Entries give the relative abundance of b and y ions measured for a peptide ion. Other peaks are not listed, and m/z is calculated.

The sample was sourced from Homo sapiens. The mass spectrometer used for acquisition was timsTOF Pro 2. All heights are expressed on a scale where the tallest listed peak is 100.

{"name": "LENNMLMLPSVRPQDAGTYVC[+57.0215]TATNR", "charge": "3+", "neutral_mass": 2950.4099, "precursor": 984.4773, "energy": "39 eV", "mzs": [390.210, 461.247, 602.260, 607.285, 715.344, 722.325, 777.354, 821.393, 846.385, 855.405, 904.939, 905.453, 948.455, 959.469, 984.457, 984.487, 996.981, 1053.523, 1115.553, 1119.044, 1175.586, 1213.563, 1241.106, 1242.622, 1298.127, 1355.149, 1553.701], "intensities": [28, 27, 30, 6, 13, 5, 30, 16, 5, 32, 28, 44, 6, 30, 31, 24, 100, 40, 25, 31, 11, 6, 24, 12, 22, 6, 5], "annotation": ["y3", "y4", "b5", "y11(2+)", "b6", "y6", "y14(2+)", "y7", "b7", "y15(2+)", "y16(2+)", "b16(2+)", "y17(2+)", "b8", "y8", "b18(2+)", "y18(2+)", "y19(2+)", "b20(2+)", "y20(2+)", "y21(2+)", "y11", "y22(2+)", "b11", "y23(2+)", "y24(2+)", "y14"]}

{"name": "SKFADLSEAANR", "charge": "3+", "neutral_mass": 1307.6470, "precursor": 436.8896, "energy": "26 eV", "mzs": [289.162, 360.199, 363.203, 375.195, 431.236, 434.240, 549.267, 560.279, 647.311, 662.351, 760.395, 875.422, 1020.500], "intensities": [7, 37, 28, 17, 68, 46, 50, 100, 52, 7, 6, 23, 28], "annotation": ["y2", "y3", "b3", "b7(2+)", "y4", "b4", "b5", "y5", "y6", "b6", "y7", "y8", "b10"]}

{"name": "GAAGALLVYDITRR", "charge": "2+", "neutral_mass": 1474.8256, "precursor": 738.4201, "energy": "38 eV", "mzs": [328.162, 441.246, 545.352, 554.330, 653.398, 660.379, 823.442, 922.510, 931.488, 1035.595, 1044.572, 1301.721], "intensities": [100, 44, 59, 54, 29, 62, 13, 29, 37, 32, 14, 13], "annotation": ["b5", "b6", "y4", "b7", "b8", "y5", "y6", "y7", "b10", "y8", "b11", "b13"]}

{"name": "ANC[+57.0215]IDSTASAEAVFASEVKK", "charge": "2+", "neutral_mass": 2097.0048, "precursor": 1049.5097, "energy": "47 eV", "mzs": [275.208, 346.118, 374.276, 503.319, 574.229, 590.351, 661.388, 762.309, 808.456, 833.346, 907.525, 978.562, 1107.604, 1178.642, 1265.674, 1290.563, 1336.711, 1437.758, 1524.790, 1639.817], "intensities": [28, 39, 28, 25, 35, 11, 20, 20, 38, 45, 27, 52, 10, 23, 100, 10, 27, 22, 24, 25], "annotation": ["y2", "b3", "y3", "y4", "b5", "y5", "y6", "b7", "y7", "b8", "y8", "y9", "y10", "y11", "y12", "b13", "y13", "y14", "y15", "y16"]}

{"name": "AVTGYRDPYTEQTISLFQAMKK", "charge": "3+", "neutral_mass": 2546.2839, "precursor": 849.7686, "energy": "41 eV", "mzs": [275.208, 329.182, 376.710, 382.190, 406.248, 476.768, 477.285, 512.248, 533.310, 562.772, 583.834, 605.344, 627.293, 647.863, 648.346, 691.323, 712.384, 741.847, 752.412, 762.908, 763.373, 844.440, 860.426, 865.496, 892.966, 952.528, 1023.489, 1065.613, 1124.537, 1138.573, 1166.660, 1189.096, 1253.580, 1294.719, 1381.638, 1423.761, 1482.686], "intensities": [8, 52, 30, 26, 28, 34, 40, 34, 58, 32, 16, 42, 30, 18, 42, 26, 26, 42, 100, 18, 38, 29, 23, 38, 28, 58, 70, 16, 7, 32, 34, 38, 50, 28, 24, 7, 28], "annotation": ["y2", "b4", "y6(2+)", "b7(2+)", "y3", "y8(2+)", "y4", "b9(2+)", "y9(2+)", "b10(2+)", "y10(2+)", "y5", "b11(2+)", "y11(2+)", "b6", "b12(2+)", "y12(2+)", "b13(2+)", "y6", "y13(2+)", "b7", "y14(2+)", "b8", "y7", "y15(2+)", "y8", "b9", "y9", "b10", "y19(2+)", "y10", "y20(2+)", "b11", "y11", "b12", "y12", "b13"]}